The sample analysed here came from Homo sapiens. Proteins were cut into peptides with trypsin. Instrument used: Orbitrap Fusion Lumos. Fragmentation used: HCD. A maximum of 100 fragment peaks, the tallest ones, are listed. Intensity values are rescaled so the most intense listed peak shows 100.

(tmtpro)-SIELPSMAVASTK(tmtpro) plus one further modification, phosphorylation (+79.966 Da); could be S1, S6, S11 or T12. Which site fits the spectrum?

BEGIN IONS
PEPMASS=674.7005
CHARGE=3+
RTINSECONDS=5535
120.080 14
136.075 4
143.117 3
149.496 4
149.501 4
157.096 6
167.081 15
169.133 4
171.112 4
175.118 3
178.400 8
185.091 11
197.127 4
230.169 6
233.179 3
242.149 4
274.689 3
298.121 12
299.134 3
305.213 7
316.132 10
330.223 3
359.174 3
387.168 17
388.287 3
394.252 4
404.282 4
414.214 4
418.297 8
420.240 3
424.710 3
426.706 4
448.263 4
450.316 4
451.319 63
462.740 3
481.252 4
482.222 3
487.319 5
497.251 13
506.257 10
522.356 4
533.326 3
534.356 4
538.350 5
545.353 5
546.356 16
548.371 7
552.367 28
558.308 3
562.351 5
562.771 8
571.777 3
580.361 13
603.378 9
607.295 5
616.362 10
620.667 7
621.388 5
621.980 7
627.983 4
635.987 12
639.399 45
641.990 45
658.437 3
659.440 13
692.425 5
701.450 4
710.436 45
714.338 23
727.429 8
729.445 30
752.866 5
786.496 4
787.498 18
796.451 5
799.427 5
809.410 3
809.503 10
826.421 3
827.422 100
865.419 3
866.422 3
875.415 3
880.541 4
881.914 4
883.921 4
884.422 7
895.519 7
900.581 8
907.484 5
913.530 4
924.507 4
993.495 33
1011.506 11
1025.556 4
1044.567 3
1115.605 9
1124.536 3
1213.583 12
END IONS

It is S1, and not S6, that fits b3 at 714.338 and b4 at 827.422. For y3 at 639.399, y4 at 710.436 and b4 at 827.422, S1 gives a match and placement on S11 gives none. Placement on S1 fits y3 at 639.399, y4 at 710.436 and b4 at 827.422; placement on T12 does not. The site of modification is S1; the peptide is (tmtpro)-S(ph)IELPSMAVASTK(tmtpro).

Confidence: very high
Labelled peaks: 143.117 int. AV-CO; 157.096 int. PS-CO; 167.081 int. PS-H2O; 171.112 int. AV; 185.091 int. PS; 242.149 int. AVA; 298.121 int. PSM-H2O; 305.213 cleaved tag; 316.132 int. PSM; 387.168 int. PSMA; 451.319 y1; 487.319 b2-H3PO4; 534.356 y2-H2O; 552.367 y2; 616.362 b3-H3PO4; 621.388 y3-H2O; 639.399 y3; 692.425 y4-H2O; 710.436 y4; 714.338 b3; 729.445 b4-H3PO4; 799.427 a4; 809.410 b4-H2O; 809.503 y5; 827.422 b4; 880.541 y6; 913.530 b6-H3PO4; 993.495 b6-H2O; 1011.506 b6; 1044.567 b7-H3PO4; 1115.605 b8-H3PO4; 1124.536 b7-H2O; 1213.583 b8